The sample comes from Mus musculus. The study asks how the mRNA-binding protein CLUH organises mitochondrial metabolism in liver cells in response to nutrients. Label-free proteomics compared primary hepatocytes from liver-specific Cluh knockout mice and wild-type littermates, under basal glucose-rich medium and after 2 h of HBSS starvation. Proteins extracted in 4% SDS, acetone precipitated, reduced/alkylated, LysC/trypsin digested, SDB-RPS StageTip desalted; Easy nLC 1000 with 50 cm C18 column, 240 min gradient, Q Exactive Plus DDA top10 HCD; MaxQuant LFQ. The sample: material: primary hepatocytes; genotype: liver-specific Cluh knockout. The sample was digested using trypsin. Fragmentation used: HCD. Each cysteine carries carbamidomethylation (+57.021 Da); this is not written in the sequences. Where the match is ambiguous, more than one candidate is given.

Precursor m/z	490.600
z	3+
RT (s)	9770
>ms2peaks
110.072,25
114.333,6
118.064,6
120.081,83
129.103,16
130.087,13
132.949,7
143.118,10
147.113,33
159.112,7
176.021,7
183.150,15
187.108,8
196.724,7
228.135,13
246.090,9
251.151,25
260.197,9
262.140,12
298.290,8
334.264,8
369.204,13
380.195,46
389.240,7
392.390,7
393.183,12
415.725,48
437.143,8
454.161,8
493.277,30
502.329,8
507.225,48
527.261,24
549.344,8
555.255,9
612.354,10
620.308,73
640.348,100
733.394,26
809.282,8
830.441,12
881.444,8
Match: IHELFPLLNMN(+0.98)K 98%
Elemental formula: C68H108N16O18S
Backbone bonds with an ion: 10 of 11
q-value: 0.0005
From protein: Dimethylglycine dehydrogenase, mitochondrial (Dmgdh, Q9DBT9)
Precursor neutral mass: 1468.778 Da
Order not fixed by the main ion series: I1-H2
Peak identities: immonium H 110.072, immonium F 120.081, y1-H2O 129.103, y1-NH3 130.087, y1 147.113, int(LN) 228.135, int(NM) 246.090, b2 251.151, y2 262.140, b6++ 369.204, b3 380.195, y3 393.183, y7++ 415.725, b4 493.277, y4 507.225, int(HELF) 527.261, a5 612.354, y5 620.308, b5 640.348, y6 733.394, y7 830.441